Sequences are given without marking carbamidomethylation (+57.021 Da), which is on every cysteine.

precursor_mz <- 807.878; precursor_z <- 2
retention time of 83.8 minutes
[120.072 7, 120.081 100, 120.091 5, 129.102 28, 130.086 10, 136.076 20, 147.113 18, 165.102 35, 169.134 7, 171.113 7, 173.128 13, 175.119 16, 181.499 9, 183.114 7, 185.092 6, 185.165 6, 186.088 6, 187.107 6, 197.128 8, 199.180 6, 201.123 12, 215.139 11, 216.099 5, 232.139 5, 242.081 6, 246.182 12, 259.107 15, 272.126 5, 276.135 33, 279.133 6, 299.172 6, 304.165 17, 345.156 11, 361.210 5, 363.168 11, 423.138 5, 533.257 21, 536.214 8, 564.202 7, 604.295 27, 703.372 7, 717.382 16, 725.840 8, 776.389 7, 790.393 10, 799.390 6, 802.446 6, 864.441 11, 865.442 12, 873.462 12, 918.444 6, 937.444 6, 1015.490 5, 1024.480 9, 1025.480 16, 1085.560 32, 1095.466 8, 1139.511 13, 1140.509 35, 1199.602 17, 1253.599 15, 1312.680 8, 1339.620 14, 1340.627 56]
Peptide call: FQSLDCFLAGDDVK
Confidence: high, 99%
Modifications: only the fixed ones; Elemental formula: C71H107N17O24S; Calculated mass: 1613.7396 Da; Cleavages seen: 11 of 13; Source protein: Haloacid dehalogenase-like hydrolase domain-containing protein At4g39970 (KIW84_071492, A0A9D4VIG3); Precursor neutral mass: 1613.741 Da; Order not fixed by the main ion series: F1-Q2, L4-D5
Fragment assignments:
147.113 → y(1)
246.182 → y(2)
361.210 → y(3)
533.257 → y(5)
604.295 → y(6)
717.382 → y(7)
864.441 → y(8)
1024.480 → y(9)
1339.620 → y(12)
276.135 → b(2)
363.168 → b(3)
1139.511 → b(10)
129.102 → y(1)-H2O
130.086 → y(1)-NH3
725.840 → y(13)-NH3++
259.107 → b(2)-NH3
345.156 → b(3)-H2O
120.081 → immonium F
865.442 → y(8) iso1

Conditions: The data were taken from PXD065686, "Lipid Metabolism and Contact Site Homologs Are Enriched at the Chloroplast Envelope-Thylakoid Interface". Species sampled: Lathyrus oleraceus. Pea chloroplasts were lysed, and membranes were separated on discontinuous then continuous sucrose gradients. Fractions were TCA-precipitated, gel-loaded and digested in-gel with trypsin. Peptides were run by nano-LC-MS/MS on a CSH C18 column with an Orbitrap Eclipse and searched with Mascot. The proteins were cleaved with trypsin. The peptides were measured on Orbitrap Eclipse.